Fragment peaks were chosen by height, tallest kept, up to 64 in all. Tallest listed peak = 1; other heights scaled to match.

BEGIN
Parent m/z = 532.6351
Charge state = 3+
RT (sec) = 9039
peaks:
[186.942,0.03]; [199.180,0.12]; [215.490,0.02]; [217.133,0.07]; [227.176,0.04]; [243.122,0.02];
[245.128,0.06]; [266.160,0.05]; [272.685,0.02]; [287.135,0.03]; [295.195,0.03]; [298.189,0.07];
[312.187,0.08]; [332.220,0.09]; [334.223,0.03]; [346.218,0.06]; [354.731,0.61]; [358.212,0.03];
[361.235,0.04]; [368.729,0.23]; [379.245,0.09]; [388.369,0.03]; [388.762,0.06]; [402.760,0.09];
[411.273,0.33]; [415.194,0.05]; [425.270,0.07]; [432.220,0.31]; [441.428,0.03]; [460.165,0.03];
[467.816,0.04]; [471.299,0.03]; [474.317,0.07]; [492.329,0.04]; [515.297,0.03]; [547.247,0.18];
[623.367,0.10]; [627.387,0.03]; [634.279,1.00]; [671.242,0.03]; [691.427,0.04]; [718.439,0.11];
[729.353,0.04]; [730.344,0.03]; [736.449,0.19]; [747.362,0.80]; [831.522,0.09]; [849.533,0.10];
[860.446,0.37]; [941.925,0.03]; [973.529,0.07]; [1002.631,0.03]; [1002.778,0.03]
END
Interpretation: HKLPFLLLSDQER (prob. 99%)
Mods: none; Formula: C73H118N20O20; Calculated monoisotopic mass: 1594.8831 Da; Error: +0.2 ppm; Backbone bonds with an ion: 8 of 12; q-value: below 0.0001; Observed mass: 1594.883 Da
Ion assignments:
| m/z | ion |
|---|---|
| 634.279 | y5 |
| 747.362 | y6 |
| 860.446 | y7 |
| 432.220 | y3 |
| 368.729 | b6^2 |
| 736.449 | b6 |
| 547.247 | y4 |
| 199.180 | int(LL-CO) |
| 718.439 | b6-H2O |
| 849.533 | b7 |
| 623.367 | b5 |
| 379.245 | b3 |
| 831.522 | b7-H2O |
| 312.187 | b5^2 |
| 217.133 | int(PF-CO) |
| 973.529 | y8 |
| 425.270 | b7^2 |
| 245.128 | int(PF) |
| 266.160 | b2 |
| 415.194 | y3-NH3 |
| 361.235 | b3-H2O |
| 227.176 | int(LL) |
| 729.353 | y6-H2O |
| 287.135 | y2-NH3 |
| 358.212 | int(LPF) |
| 471.299 | int(LPFL) |
| 460.165 | int(SDQE) |

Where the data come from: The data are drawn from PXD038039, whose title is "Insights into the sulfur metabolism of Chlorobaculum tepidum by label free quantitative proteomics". Organism of origin: Chlorobaculum tepidum TLS. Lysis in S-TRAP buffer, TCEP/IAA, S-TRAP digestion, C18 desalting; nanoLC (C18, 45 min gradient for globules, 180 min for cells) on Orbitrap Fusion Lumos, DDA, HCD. Experimental condition: material: whole cell lysate; time: 20 hours post incubation. Proteins were cut into peptides with trypsin. Acquired with HCD fragmentation.